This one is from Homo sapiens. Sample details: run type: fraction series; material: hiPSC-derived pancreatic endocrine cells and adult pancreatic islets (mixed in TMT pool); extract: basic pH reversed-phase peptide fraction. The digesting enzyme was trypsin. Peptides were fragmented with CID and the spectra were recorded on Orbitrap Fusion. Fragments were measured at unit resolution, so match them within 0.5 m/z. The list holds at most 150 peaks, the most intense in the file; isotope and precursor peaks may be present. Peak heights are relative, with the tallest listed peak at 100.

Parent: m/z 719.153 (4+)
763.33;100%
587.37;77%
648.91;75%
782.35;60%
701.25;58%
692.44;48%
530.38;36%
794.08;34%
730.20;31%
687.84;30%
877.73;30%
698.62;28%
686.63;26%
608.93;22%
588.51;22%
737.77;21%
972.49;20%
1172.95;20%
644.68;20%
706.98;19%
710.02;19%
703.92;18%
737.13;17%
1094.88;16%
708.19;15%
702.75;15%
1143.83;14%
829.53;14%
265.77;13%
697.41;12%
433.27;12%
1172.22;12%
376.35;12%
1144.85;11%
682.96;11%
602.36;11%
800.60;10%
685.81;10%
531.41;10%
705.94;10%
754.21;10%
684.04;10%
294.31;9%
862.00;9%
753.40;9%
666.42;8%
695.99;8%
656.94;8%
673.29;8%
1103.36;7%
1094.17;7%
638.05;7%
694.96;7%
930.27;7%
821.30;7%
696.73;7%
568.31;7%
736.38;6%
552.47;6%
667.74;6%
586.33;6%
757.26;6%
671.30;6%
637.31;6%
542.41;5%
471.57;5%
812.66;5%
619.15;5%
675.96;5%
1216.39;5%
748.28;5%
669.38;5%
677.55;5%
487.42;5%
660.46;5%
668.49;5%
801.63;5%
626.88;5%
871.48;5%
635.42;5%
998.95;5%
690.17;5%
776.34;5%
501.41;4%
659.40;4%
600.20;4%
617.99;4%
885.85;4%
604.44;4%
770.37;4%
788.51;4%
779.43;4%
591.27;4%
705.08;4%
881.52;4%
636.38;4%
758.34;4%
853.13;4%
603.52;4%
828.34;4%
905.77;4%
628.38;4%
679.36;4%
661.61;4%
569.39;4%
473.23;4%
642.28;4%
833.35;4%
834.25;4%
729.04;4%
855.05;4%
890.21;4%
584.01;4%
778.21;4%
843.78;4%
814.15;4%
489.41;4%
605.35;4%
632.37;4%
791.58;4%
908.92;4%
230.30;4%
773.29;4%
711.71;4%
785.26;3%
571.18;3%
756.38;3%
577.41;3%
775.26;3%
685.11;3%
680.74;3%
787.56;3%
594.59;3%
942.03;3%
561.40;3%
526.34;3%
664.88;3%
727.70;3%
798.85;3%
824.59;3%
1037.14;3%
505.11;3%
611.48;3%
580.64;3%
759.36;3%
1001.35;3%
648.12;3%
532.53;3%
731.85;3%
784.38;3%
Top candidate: [TMT6plex]-AIYGNEPEIGEALK[TMT6plex]EDVGPGK[TMT6plex]
ID confidence: firm
Modifications: a TMT 6/10/11-plex tag on the N-terminus, a TMT 6/10/11-plex tag on K14 and a TMT 6/10/11-plex tag on K21; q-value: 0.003; Organism: Homo sapiens; Observed mass: 2872.583 Da
Fragment assignments: 265.77 y3^2+; 294.31 y4^2+; 376.35 y1; 433.27 y2; 530.38 y3; 531.41 y3 iso1; 577.41 b3; 587.37 y4; 588.51 y4 iso1; 644.68 y8^2+; 686.63 y5; 701.25 y9^2+; 737.77 b12^2+; 794.08 b13^2+; 829.53 y12^2+; 972.49 b14^2+; 1094.88 b16^2+; 1172.95 b18^2+